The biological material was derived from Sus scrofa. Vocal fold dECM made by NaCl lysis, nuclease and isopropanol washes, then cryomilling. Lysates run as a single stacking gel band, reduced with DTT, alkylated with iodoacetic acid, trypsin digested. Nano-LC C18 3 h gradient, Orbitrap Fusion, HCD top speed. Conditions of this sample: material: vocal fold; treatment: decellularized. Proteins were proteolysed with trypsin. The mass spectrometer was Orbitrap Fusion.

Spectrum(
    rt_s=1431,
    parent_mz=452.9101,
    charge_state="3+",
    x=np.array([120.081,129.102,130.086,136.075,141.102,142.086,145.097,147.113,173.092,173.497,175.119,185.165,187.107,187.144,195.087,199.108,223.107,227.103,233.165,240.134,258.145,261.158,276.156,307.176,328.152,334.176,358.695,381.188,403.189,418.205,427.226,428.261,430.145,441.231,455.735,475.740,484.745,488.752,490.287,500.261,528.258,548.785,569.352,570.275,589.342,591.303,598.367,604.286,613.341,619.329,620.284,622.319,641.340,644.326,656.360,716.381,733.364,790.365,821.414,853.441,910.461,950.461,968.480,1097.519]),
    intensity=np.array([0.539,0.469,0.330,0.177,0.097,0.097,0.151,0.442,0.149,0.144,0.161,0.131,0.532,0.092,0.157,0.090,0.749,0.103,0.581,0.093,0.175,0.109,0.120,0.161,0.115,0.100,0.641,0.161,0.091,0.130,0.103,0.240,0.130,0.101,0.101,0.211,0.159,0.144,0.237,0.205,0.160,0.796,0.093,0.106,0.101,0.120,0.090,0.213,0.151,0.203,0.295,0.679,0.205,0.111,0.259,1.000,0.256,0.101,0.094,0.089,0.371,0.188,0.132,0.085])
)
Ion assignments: 120.081 (imm(F)), 129.102 (y1-18), 130.086 (y1-17), 147.113 (y1), 195.087 (int GH), 199.108 (int PE-28), 227.103 (int PE), 233.165 (a2), 258.145 (y2-18), 261.158 (b2), 276.156 (y2), 328.152 (int PET), 334.176 (int FK(+58.01)), 358.695 (y6^2), 381.188 (int K(+58.01)GH), 427.226 (y7^2), 441.231 (int PETL), 455.735 (y8^2), 475.740 (b8-18^2), 484.745 (b8^2), 490.287 (y4), 528.258 (int FK(+58.01)GH), 548.785 (y9^2), 570.275 (int PETLE), 613.341 (a5), 619.329 (y5), 622.319 (y10^2), 641.340 (b5), 716.381 (y6), 853.441 (y7), 910.461 (y8), 968.480 (b8)
Peptide call: LFK(+58.01)GHPETLEK, probability 0.75
Measured neutral mass: 1355.708 Da